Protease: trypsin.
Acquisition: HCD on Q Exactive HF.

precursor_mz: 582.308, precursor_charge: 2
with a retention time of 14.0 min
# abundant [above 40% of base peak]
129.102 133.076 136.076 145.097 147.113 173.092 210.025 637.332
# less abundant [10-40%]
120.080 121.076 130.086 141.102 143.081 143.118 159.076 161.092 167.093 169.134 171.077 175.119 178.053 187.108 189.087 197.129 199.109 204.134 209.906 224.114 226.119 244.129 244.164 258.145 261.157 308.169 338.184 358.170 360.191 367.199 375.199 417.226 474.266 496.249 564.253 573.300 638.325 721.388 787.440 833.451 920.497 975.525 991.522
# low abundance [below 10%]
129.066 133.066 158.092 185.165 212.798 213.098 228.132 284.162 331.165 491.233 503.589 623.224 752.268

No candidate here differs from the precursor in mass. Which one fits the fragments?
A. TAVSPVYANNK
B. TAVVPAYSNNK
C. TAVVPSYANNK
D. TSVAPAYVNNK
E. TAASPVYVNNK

E, TAASPVYVNNK. Matched b and y ion counts: 5 for A, 5 for B, 5 for C, 7 for D and 11 for E.

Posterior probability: 99%
Fragment assignments:
* 147.113 = y1
* 261.157 = y2
* 375.199 = y3
* 474.266 = y4
* 637.332 = y5
* 833.451 = y7
* 417.226 = y7++
* 991.522 = y9
* 173.092 = b2
* 244.129 = b3
* 331.165 = b4
* 129.102 = y1-H2O
* 130.086 = y1-NH3
* 358.170 = y3-NH3
* 360.191 = y6-NH3++
* 226.119 = b3-H2O
* 145.097 = a2
* 573.300 = parent-H2O++
* 143.081 = internal AA
* 159.076 = internal AS
* 169.134 = internal PV-CO
* 197.129 = internal PV
* 284.162 = internal SPV
* 136.076 = imm(Y)